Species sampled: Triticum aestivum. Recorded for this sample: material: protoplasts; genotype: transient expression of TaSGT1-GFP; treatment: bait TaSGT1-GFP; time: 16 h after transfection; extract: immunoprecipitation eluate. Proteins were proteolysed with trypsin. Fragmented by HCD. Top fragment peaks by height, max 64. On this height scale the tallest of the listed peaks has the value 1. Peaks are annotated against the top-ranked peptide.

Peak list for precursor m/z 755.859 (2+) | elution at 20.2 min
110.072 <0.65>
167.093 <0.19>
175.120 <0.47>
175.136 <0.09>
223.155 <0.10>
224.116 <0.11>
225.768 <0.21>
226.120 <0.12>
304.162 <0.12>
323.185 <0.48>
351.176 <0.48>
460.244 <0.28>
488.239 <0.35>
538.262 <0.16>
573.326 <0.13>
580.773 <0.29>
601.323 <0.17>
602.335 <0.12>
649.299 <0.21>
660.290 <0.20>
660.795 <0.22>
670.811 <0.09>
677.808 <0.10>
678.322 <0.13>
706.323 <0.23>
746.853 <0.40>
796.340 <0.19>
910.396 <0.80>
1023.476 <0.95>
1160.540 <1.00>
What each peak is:
110.072  H immonium
175.120  y1
304.162  y2
323.185  a4
351.176  b4
460.244  a5
488.239  b5
538.262  y4
573.326  a6
580.773  y9^2
601.323  b6
649.299  y10^2
660.290  b12-NH3^2
660.795  b12-NH3^2 13C
677.808  y11^2
706.323  y12^2
746.853  parent-H2O^2
796.340  y6
910.396  y7
1023.476  y8
1160.540  y9
Candidate peptides:
* VGGHHLNEEFSER - high, 99%
Calculated mass: 1509.6961 Da
Explained intensity: 87%
Bond coverage: 10 of 12
Measured neutral mass: 1509.703 Da
Residues whose order the peaks leave open: F10-S11